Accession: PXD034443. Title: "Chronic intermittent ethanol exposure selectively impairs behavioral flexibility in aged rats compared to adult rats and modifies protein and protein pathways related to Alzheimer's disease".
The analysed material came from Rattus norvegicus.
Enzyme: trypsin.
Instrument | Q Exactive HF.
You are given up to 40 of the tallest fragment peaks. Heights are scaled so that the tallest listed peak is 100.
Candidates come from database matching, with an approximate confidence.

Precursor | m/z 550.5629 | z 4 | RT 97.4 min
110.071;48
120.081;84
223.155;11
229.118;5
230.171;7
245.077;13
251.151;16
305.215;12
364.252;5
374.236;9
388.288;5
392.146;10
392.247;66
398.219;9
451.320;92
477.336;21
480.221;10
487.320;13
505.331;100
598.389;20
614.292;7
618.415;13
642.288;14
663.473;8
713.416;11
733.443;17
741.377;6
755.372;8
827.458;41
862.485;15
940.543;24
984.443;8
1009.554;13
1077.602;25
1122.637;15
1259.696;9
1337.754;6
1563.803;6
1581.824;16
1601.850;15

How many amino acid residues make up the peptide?
The peptide is 13 residues long.

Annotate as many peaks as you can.
451.320: y1 +K(tmtpro), 598.389: y2 +F, 713.416: y3 +D, 827.458: y4 +N, 940.543: y5 +I, 1077.602: y6 +H, 1337.754: y8 +FL, 1581.824: y10 +DE, 392.247: b1 +(tmtpro)-S, 505.331: b2 +I, 618.415: b3 +I, 733.443: b4 +D, 862.485: b5 +E, 1009.554: b6 +F, 1122.637: b7 +L, 1259.696: b8 +H, 1601.850: b11 +IND, 1563.803: y10-H2O, 487.320: b2-H2O, 364.252: a1, 477.336: a2, 223.155: internal LH-CO, 229.118: internal ID, 245.077: internal DE, 251.151: internal LH, 392.146: internal DEF, 398.219: internal FLH, 480.221: internal HIND, 110.071: immonium H, 120.081: immonium F, 305.215: tag ion

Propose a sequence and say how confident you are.
- (tmtpro)-SIIDEFLHINDFK(tmtpro) (near certain, 99%)

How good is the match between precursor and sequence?
Calculation gives m/z 550.5631, hence an error of -0.3 ppm.